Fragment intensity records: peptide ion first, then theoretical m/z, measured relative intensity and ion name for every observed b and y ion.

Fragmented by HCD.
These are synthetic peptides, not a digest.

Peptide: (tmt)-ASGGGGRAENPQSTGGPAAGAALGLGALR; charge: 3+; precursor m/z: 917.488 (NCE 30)
(175.12 58) "y1";
(288.20 6) "y2";
(301.21 40) "b1";
(359.24 5) "y3";
(386.72 13) "b7++";
(388.24 15) "b2";
(416.26 10) "y4";
(486.76 75) "b9++";
(543.78 72) "b10++";
(569.34 27) "y13++";
(586.37 27) "y6";
(592.30 14) "b11++";
(597.85 6) "y14++";
(656.33 57) "b12++";
(699.45 21) "y7";
(699.85 41) "b13++";
(750.37 52) "b14++";
(770.49 23) "y8";
(778.88 54) "b15++";
(807.40 84) "b16++";
(832.96 44) "y19++";
(841.53 15) "y9";
(855.92 12) "b17++";
(891.44 82) "b18++";
(898.55 78) "y10";
(926.96 93) "b19++";
(955.47 48) "b20++";
(969.58 49) "y11";
(990.99 43) "b21++";
(1026.51 75) "b22++";
(1040.62 14) "y12";
(1083.05 45) "b23++";
(1086.55 18) "b10";
(1111.56 30) "b24++";
(1125.09 10) "y25++";
(1137.67 63) "y13";
(1153.60 14) "y26++";
(1168.10 18) "b25++";
(1182.11 46) "y27++";
(1194.70 35) "y14";
(1196.61 20) "b26++";
(1225.63 100) "y28++";
(1232.13 32) "b27++";
(1251.72 54) "y15";
(1288.67 47) "b28++";
(1352.76 33) "y16";
(1439.80 39) "y17";
(1613.78 12) "b16";
(1664.91 28) "y19";
(1778.95 16) "y20"

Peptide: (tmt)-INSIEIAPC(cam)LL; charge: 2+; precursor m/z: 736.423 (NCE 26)
(245.19 4) "y2";
(405.22 3) "y3";
(502.27 57) "y4";
(573.31 11) "y5";
(657.41 3) "b4";
(786.46 12) "b5";
(899.54 24) "b6";
(970.58 100) "b7";
(1227.66 6) "b9"

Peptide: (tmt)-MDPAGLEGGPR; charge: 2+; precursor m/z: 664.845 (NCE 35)
(175.12 3) "y1";
(272.17 2) "y2";
(329.19 1) "y3";
(361.21 12) "b1";
(386.21 26) "y4";
(476.24 100) "b2";
(515.26 1) "y5";
(573.29 1) "b3";
(644.33 5) "b4";
(685.36 3) "y7";
(701.35 9) "b5";
(756.40 2) "y8";
(814.43 7) "b6";
(853.45 99) "y9";
(943.48 12) "b7";
(968.48 7) "y10";
(1000.50 4) "b8";
(1057.52 6) "b9"

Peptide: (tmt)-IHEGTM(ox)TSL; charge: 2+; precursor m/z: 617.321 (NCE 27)
(132.10 2) "y1";
(219.13 12) "y2";
(320.18 13) "y3";
(343.25 6) "b1";
(384.22 14) "b5++";
(457.73 88) "b6++";
(480.31 27) "b2";
(508.26 100) "b7++";
(551.77 78) "b8++";
(609.36 22) "b3";
(666.38 8) "b4";
(767.42 18) "b5";
(914.46 19) "b6";
(1015.51 4) "b7"

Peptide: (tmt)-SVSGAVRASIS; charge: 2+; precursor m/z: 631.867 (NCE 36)
(317.20 3) "b1";
(416.27 2) "b2";
(443.77 4) "b7++";
(522.80 4) "b9++";
(560.32 1) "b4";
(579.35 4) "b10++";
(631.36 16) "b5";
(632.37 100) "y6";
(730.43 2) "b6";
(760.43 2) "y8";
(847.46 3) "y9";
(946.53 2) "y10"

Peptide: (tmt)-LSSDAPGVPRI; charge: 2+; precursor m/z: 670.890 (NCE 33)
(271.18 5) "y5++";
(343.25 27) "b1";
(385.26 14) "y3";
(430.29 8) "b2";
(517.32 3) "b3";
(541.35 1) "y5";
(605.34 19) "b10++";
(632.35 100) "b4";
(638.40 13) "y6";
(703.38 14) "b5";
(709.44 80) "y7";
(824.46 1) "y8";
(857.46 7) "b7";
(911.49 3) "y9";
(956.53 14) "b8";
(998.53 14) "y10"

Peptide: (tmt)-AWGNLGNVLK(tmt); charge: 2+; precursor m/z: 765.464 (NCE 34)
(301.21 94) "b1";
(376.28 100) "y1";
(487.29 46) "b2";
(489.36 57) "y2";
(544.31 18) "b3";
(588.43 22) "y3";
(615.36 6) "y9++";
(658.35 49) "b4";
(702.47 19) "y4";
(759.49 74) "y5";
(771.44 49) "b5";
(828.46 13) "b6";
(872.58 26) "y6";
(942.50 31) "b7";
(986.62 15) "y7";
(1041.57 38) "b8";
(1043.64 48) "y8";
(1154.65 33) "b9";
(1229.72 42) "y9"

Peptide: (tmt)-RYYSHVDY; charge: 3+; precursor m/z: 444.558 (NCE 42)
(182.08 77) "y1";
(193.64 29) "b1++";
(275.17 20) "b2++";
(297.11 19) "y2";
(356.70 30) "b3++";
(386.27 32) "b1";
(400.22 100) "b4++";
(468.75 48) "b5++";
(518.28 2) "b6++";
(549.33 17) "b2";
(575.80 3) "b7++";
(712.40 29) "b3";
(799.43 92) "b4";
(936.49 5) "b5"